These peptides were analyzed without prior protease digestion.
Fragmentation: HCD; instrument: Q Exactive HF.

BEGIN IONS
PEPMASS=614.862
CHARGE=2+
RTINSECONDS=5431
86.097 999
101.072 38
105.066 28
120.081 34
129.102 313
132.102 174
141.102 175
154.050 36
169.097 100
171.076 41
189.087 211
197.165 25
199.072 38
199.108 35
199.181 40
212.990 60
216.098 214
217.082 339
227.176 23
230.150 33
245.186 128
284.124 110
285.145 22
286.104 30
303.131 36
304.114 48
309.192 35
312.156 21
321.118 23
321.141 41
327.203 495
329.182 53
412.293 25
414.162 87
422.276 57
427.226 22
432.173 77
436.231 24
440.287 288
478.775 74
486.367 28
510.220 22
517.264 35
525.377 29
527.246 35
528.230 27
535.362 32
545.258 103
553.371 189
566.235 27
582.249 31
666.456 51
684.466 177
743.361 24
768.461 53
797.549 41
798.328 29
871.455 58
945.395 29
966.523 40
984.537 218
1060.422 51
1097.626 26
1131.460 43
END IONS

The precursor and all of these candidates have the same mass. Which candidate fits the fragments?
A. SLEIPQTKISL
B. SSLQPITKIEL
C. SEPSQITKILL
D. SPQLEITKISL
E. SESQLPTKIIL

It's E: SESQLPTKIIL. Matches among the b and y ions: 2 for A, 2 for B, 9 for C, 2 for D and 14 for E.

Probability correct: 0.99
Peak annotations: [(86.097, "L/I immonium"), (101.072, "Q immonium"), (132.102, "y1"), (189.087, "a2"), (199.072, "b2-H2O"), (199.108, "int PT"), (216.098, "int SQ"), (217.082, "b2"), (227.176, "y2-H2O"), (230.150, "int TK"), (245.186, "y2"), (286.104, "b3-H2O"), (304.114, "b3"), (309.192, "int PTK-H2O"), (327.203, "int PTK"), (329.182, "int SQL"), (414.162, "b4-H2O"), (427.226, "b8-H2O 2+"), (432.173, "b4"), (436.231, "b8 2+"), (440.287, "int LPTK"), (486.367, "y4"), (517.264, "a5"), (527.246, "b5-H2O"), (528.230, "b5-NH3"), (545.258, "b5"), (553.371, "int PTKII"), (666.456, "y6-H2O"), (684.466, "y6"), (743.361, "b7"), (797.549, "y7"), (871.455, "b8"), (966.523, "b9-H2O"), (984.537, "b9"), (1097.626, "b10")]